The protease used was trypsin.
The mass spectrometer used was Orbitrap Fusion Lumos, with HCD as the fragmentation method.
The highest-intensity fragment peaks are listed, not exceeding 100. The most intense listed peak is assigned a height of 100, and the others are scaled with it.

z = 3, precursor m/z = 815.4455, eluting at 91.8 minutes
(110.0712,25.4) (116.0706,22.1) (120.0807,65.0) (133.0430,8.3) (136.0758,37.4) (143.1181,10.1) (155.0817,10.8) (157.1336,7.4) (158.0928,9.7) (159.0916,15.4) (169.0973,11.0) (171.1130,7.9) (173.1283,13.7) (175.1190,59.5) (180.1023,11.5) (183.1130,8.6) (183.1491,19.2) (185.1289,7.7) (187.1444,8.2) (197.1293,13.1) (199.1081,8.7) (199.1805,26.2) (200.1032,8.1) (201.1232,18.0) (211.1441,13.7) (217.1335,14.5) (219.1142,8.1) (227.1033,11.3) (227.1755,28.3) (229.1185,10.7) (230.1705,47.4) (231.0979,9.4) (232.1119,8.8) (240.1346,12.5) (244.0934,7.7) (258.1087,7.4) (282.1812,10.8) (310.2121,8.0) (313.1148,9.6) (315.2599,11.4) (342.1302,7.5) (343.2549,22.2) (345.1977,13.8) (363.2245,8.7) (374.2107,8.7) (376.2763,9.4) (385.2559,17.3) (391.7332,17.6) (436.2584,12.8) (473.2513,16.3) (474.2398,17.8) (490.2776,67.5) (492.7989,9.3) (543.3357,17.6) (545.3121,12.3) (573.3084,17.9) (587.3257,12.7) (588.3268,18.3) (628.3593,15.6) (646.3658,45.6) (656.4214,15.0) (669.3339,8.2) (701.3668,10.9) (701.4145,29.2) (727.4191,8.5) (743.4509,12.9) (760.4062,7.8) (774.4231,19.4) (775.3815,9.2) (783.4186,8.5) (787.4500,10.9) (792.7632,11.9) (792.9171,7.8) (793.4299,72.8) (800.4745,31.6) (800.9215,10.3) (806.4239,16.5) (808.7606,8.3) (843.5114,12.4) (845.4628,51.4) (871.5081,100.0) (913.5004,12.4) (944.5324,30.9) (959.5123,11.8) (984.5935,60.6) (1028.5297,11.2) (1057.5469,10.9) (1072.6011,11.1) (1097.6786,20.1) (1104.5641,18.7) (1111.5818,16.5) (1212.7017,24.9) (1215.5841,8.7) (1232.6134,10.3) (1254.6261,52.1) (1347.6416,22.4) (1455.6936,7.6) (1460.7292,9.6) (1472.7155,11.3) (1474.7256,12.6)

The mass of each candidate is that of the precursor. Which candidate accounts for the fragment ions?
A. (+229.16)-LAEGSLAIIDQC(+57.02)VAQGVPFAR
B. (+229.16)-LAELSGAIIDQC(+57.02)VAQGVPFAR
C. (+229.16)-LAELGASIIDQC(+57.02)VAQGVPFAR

Best fit: B

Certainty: high
Peak annotations: imm F (120.0807), imm C(cam) (133.0430), VA-CO internal (143.1181), AI-CO internal (157.1336), y1-NH3 (158.0928), VA internal (171.1130), LS-CO internal (173.1283), y1 (175.1190), LS-H2O internal (183.1130), AI internal (185.1289), VP internal (197.1293), II-CO internal (199.1805), AQ internal (200.1032), LS internal (201.1232), FA internal (219.1142), II internal (227.1755), ID internal (229.1185), whole tag (230.1705), DQ internal (244.0934), a1 (315.2599), b1 (343.2549), y4-NH3 (473.2513), y4 (490.2776), b3 (543.3357), y6 (646.3658), b4 (656.4214), y20^3 (701.3668), b5 (743.4509), y7 (774.4231), b6 (800.4745), a7 (843.5114), y8 (845.4628), b7 (871.5081), y9 (944.5324), b8 (984.5935), b9 (1097.6786), y10 (1104.5641), b10 (1212.7017), y11-NH3 (1215.5841), y11 (1232.6134), y12 (1347.6416), y13 (1460.7292)